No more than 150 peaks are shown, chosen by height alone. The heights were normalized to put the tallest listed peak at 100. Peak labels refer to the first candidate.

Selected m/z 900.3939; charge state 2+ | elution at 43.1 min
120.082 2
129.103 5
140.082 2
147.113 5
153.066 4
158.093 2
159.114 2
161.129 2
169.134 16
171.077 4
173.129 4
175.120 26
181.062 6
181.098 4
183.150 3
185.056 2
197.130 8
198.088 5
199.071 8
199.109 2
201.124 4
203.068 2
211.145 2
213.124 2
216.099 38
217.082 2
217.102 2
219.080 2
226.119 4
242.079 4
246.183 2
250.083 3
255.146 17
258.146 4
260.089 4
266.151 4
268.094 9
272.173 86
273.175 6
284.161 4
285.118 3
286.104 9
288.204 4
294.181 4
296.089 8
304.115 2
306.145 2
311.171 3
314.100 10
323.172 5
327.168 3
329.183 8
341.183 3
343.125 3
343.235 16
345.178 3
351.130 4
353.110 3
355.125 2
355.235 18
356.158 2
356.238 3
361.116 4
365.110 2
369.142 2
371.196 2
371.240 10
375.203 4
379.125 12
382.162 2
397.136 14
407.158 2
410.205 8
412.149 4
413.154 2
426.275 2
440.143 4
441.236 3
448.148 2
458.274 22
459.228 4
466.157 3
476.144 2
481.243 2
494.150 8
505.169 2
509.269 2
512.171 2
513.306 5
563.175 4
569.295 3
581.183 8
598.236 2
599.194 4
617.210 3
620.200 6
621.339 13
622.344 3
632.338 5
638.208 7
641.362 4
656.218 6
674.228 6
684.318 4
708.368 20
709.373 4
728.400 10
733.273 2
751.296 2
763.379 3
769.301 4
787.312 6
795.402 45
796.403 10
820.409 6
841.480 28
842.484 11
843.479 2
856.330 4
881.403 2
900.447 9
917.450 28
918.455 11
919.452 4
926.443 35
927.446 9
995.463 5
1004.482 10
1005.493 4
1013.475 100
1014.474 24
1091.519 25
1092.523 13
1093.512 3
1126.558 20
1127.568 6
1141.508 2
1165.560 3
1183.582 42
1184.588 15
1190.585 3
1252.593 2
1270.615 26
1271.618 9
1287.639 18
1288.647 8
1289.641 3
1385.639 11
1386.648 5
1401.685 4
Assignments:
m/z 175.120: y1+ +R
m/z 272.173: y2+ +P
m/z 371.240: y3+ +V
m/z 458.274: y4+ +S
m/z 621.339: y5+ +Y
m/z 708.368: y6+ +S
m/z 795.402: y7+ +S
m/z 926.443: y8+ +M
m/z 1013.475: y9+ +S
m/z 1126.558: y10+ +L
m/z 1183.582: y11+ +G
m/z 1270.615: y12+ +S
m/z 1385.639: y13+ +D
m/z 314.100: b3+ +D[-18.0106]ES
m/z 617.210: b6+ +TDS
m/z 674.228: b7+ +G
m/z 787.312: b8+ +L
m/z 158.093: y1-NH3+
m/z 255.146: y2-NH3+
m/z 995.463: y9-H2O+
m/z 1252.593: y12-H2O+
m/z 684.318: y13-H2O++
m/z 296.089: b3-H2O+
m/z 397.136: b4-H2O+
m/z 599.194: b6-H2O+
m/z 656.218: b7-H2O+
m/z 769.301: b8-H2O+
m/z 856.330: b9-H2O+
m/z 199.071: a2+
m/z 286.104: a3+
m/z 169.134: internal-VP-CO
m/z 173.129: internal-LS-CO
m/z 185.056: internal-DS-H2O
m/z 197.130: internal-VP
m/z 201.124: internal-LS
m/z 203.068: internal-DS
m/z 217.082: internal-ES
m/z 219.080: internal-SM
m/z 242.079: internal-DSG-H2O
m/z 258.146: internal-SGL
m/z 260.089: internal-DSG
m/z 266.151: internal-SVP-H2O
m/z 284.161: internal-SVP
m/z 304.115: internal-STD
m/z 345.178: internal-SGLS
m/z 273.175: y2+ isotope
m/z 622.344: y5+ isotope
m/z 709.373: y6+ isotope
m/z 796.403: y7+ isotope
m/z 927.446: y8+ isotope
m/z 1014.474: y9+ isotope
m/z 1127.568: y10+ isotope
m/z 1184.588: y11+ isotope
m/z 1271.618: y12+ isotope
m/z 1386.648: y13+ isotope
Suggested sequence: D[-18.0106]ESTDSGLSMSSYSVPR
Posterior probability: 45%
Other possibilities: DES[-18.0106]TDSGLSMSSYSVPR - 35%; DE[-18.0106]STDSGLSMSSYSVPR - 10%
Same sequence; the site is what is uncertain.
Protein's organism: Homo sapiens

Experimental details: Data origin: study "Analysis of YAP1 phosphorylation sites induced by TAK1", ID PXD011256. In terms of species, the sample is from Homo sapiens. The sample: strain: HEK293T; material: cells; genotype: Flag-YAP with HA-TAK1 kinase-dead overexpression; extract: anti-Flag immunoprecipitate (YAP). Proteolysis: trypsin. Acquisition: HCD on LTQ Orbitrap Elite.